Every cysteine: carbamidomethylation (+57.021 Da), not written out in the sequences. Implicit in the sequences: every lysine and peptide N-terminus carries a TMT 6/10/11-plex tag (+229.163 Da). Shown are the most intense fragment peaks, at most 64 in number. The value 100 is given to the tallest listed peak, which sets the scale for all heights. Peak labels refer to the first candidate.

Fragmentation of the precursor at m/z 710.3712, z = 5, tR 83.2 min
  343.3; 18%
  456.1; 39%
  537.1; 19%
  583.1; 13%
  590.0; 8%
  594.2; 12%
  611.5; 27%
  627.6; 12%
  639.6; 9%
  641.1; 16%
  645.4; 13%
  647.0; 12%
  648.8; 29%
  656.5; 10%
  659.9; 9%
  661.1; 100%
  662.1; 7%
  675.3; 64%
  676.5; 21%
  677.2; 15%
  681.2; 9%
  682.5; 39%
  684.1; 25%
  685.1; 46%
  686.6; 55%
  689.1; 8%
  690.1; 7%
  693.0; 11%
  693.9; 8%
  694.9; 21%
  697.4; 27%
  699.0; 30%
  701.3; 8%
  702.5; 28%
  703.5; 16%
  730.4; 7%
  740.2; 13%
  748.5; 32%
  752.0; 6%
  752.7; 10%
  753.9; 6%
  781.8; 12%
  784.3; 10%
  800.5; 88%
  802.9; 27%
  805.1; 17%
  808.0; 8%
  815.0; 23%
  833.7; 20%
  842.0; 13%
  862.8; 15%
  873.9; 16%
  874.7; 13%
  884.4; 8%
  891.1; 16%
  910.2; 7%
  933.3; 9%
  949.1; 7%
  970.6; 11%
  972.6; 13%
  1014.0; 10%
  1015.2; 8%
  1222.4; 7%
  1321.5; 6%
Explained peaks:
- 685.1: y7
- 343.3: y7²⁺
- 456.1: y9²⁺ +PQ
- 645.4: y12²⁺ +YTD
- 752.7: y14²⁺ +VD
- 802.9: y15²⁺ +T
- 970.6: y18²⁺ +DGY
- 748.5: b9²⁺
- 805.1: b10²⁺ +L
- 862.8: b11²⁺ +D
- 891.1: b12²⁺ +G
- 972.6: b13²⁺ +Y
- 884.4: y16²⁺ or b4
Candidates, best first:
1. KAEPQELLQLDGYTVDYTDPQPGLEGGR (90%)
Mods: only the fixed ones
Elemental formula: C151[13C]8H249N37[15N]2O52
Calculated monoisotopic mass: 3546.8248 Da
Error: -1.5 ppm
Backbone bonds with an ion: 9 of 27
Protein: Calcium-dependent secretion activator 1 (Cadps, Q80TJ1)
Observed mass: 3546.820 Da
Order not fixed by the main ion series: K1-Q9, V15-D16, Y17-D19, P20-Q21, P22-R28

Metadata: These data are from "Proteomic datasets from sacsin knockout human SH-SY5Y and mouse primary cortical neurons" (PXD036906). Origin (species): Mus musculus. Protease: trypsin. The data were collected using CID fragmentation. The fragment scans are low resolution (about ±0.5 m/z).